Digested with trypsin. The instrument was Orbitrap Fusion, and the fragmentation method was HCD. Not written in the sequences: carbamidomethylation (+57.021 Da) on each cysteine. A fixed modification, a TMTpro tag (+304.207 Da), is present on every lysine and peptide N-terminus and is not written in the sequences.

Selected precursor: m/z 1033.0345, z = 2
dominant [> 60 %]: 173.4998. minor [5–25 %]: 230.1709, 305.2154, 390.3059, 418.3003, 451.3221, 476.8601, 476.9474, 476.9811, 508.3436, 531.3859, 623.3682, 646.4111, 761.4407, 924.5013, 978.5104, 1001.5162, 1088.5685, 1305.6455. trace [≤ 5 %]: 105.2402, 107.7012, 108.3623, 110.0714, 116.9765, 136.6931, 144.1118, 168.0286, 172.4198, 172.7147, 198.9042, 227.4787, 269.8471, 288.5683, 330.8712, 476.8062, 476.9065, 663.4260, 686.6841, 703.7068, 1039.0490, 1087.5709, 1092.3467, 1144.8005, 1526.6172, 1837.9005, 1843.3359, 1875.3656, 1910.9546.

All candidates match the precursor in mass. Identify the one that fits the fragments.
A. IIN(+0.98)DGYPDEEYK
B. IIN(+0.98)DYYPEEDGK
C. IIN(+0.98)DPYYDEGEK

(B)
Match counts for b and y ions: 5 for A, 10 for B and 5 for C.

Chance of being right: 0.99
Labelled peaks: 305.2154 cleaved tag | 390.3059 a1+ | 418.3003 b1+ | 451.3221 y1+ | 508.3436 y2+ | 531.3859 b2+ | 623.3682 y3+ | 646.4111 b3+ | 761.4407 b4+ | 924.5013 b5+ | 978.5104 y6+ | 1087.5709 b6+